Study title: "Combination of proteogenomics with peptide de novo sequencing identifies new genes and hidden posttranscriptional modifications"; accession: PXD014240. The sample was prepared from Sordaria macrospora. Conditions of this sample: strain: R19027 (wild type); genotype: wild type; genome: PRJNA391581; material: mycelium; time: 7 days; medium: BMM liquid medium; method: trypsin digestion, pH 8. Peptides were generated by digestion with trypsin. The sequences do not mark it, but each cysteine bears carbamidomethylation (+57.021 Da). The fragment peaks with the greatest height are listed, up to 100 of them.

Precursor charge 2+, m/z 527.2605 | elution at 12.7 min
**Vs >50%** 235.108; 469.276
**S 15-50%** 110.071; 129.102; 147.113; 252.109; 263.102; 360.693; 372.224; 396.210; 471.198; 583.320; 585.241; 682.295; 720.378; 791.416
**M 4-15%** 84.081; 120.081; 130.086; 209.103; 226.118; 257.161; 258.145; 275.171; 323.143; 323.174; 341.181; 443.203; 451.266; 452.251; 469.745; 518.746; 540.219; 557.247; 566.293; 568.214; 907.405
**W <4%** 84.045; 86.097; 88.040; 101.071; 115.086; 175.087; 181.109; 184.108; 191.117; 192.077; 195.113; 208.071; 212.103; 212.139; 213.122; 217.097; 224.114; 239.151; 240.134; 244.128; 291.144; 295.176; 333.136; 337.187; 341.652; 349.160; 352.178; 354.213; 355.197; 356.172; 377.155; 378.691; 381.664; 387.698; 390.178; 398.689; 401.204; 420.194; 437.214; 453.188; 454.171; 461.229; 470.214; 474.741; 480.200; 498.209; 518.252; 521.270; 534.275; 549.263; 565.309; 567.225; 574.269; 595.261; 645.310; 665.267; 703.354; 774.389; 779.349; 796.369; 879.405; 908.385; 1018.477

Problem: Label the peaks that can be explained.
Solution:
| m/z | ion |
|---|---|
| 469.276 | y4 |
| 235.108 | a2 |
| 585.241 | b5 |
| 583.320 | y5 |
| 263.102 | b2 |
| 110.071 | imm H |
| 129.102 | y1-H2O |
| 360.693 | y6^2 |
| 147.113 | y1 |
| 791.416 | y7 |
| 720.378 | y6 |
| 471.198 | b4 |
| 396.210 | y7^2 |
| 372.224 | y3 |
| 682.295 | b6 |
| 252.109 | int. HN |
| 130.086 | y1-NH3 |
| 84.081 | imm K-NH3 |
| 443.203 | a4 |
| 209.103 | int. AH |
| 258.145 | y2-NH3 |
| 469.745 | y8^2 |
| 566.293 | y5-NH3 |
| 120.081 | imm F |
| 557.247 | a5 |
| 226.118 | int. PQ |
| 518.746 | parent-NH3^2 |
| 451.266 | y4-H2O |
| 257.161 | y2-H2O |
| 568.214 | b5-NH3 |
| 275.171 | y2 |
| 323.174 | int. PPQ |
| 452.251 | y4-NH3 |
| 907.405 | b8 |
| 470.214 | int. FAHN |
| 101.071 | imm Q |
| 181.109 | int. AH-CO |
| 333.136 | b6-NH3^2 |
| 567.225 | b5-H2O |
| 665.267 | b6-NH3 |
| 356.172 | int. FAH |
| 88.040 | a1 |
| 84.045 | imm Q-NH3 |
| 779.349 | b7 |
| 437.214 | int. NPPQ |
| 195.113 | int. PP |
| 341.652 | b6^2 |
| 355.197 | y3-NH3 |
| 703.354 | y6-NH3 |
| 390.178 | b7^2 |
| 774.389 | y7-NH3 |
| 453.188 | b4-H2O |
| 184.108 | int. NP-CO |
| 354.213 | y3-H2O |
| 349.160 | int. HNP |
| 387.698 | y7-NH3^2 |
| 879.405 | a8 |
| 381.664 | b7-NH3^2 |
| 461.229 | y8-NH3^2 |
| 224.114 | int. HN-CO |
| 518.252 | parent-H2O^2 |
| 212.103 | int. NP |
| 352.178 | y6-NH3^2 |

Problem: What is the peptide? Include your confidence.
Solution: DFAHNPPQK - confident, 99%

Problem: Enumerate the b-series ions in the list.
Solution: b2, b4, b5, b6, b7 and b8.

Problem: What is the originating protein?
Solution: Malate dehydrogenase (SMACR_07106, A0A8S8ZPP0), residues 322 to 330.

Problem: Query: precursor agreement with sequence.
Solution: The deviation from the calculated m/z of 527.2592 is +2.4 ppm.

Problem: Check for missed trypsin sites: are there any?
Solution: Missed cleavages: none.